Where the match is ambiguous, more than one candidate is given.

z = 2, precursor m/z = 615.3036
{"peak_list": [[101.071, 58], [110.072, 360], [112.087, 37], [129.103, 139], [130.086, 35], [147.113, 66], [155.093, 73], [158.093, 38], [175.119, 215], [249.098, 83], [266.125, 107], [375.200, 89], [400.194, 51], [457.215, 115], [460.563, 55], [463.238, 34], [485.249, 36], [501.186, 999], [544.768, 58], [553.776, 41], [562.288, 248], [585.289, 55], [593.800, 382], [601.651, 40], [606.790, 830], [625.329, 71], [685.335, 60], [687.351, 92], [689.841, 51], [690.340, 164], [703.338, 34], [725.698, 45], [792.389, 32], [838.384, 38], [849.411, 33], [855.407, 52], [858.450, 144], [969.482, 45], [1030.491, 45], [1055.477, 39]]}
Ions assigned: 175.12 -> y1+ +R; 375.20 -> y3+ +AE; 703.34 -> y6+ +QAE; 1030.49 -> y9+ +AQQ; 855.41 -> b7+; 158.09 -> y1-NH3+; 838.38 -> b7-NH3+; 606.79 -> parent-NH3++; 101.07 -> Imm-Q; 112.09 -> Imm-R-NH3
Sequences that fit: {"[Carbamyl]-RAQQQAEAER": "40%", "another sequence or form": "60%"}

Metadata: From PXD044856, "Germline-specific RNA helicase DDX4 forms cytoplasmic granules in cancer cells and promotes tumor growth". Sample species: Homo sapiens. Experimental condition: treatment: anti-DDX4 immunoprecipitation; extract: immunoprecipitate. Enzymatic digestion was performed using trypsin. Setup: LTQ Orbitrap Elite, HCD.